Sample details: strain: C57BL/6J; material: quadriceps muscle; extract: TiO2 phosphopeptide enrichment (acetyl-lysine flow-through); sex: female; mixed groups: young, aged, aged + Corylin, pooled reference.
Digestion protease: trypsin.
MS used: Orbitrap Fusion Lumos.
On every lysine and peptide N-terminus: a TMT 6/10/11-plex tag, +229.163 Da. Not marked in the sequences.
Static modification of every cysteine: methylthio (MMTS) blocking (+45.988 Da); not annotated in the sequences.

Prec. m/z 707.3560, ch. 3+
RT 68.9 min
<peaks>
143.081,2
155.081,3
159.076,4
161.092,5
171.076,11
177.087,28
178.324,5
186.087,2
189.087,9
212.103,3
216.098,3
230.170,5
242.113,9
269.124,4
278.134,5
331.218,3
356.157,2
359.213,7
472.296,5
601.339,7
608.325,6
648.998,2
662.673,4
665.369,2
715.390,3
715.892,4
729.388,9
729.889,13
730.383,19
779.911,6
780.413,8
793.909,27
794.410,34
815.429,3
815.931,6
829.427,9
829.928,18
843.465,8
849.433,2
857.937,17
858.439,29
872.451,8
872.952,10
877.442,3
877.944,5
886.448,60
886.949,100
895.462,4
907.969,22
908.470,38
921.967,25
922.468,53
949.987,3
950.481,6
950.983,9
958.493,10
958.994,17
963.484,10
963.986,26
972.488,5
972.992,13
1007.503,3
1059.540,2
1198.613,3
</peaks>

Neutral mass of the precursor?
Evaluating 3 × (m/z − 1.00728) gives 2119.046 Da.

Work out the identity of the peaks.
b(14)++ 13C 886.949, b(14)++ 886.448, b(15)++ 13C 922.468, b(11)++ 13C 794.410, b(13)++ 13C 858.439, y(2)+ 177.087, b(11)++ 793.909, b(16)-NH3++ 963.986, b(15)++ 921.967, b(4)+ 730.383, b(12)++ 13C 829.928, b(13)++ 857.937, b(10)++ 13C 729.889, b(16)-H2O++ 963.484, b(12)++ 829.427, b(10)++ 729.388, b(5)+ 843.465, b(1)+ 359.213, b(3)+ 601.339, b(8)++ 608.325, b(2)+ 472.296, y(3)+ 278.134, b(14)-H2O++ 13C 877.944, b(16)++ 972.488, cleaved tag 230.170, y(2)-H2O+ 159.076, b(8)-NH3+ 1198.613, b(14)-H2O++ 877.442, a(1)+ 331.218, b(7)+ 1059.540, int. AGG 186.087

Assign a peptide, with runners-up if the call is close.
ELEEISERLEEAGGATSA 99%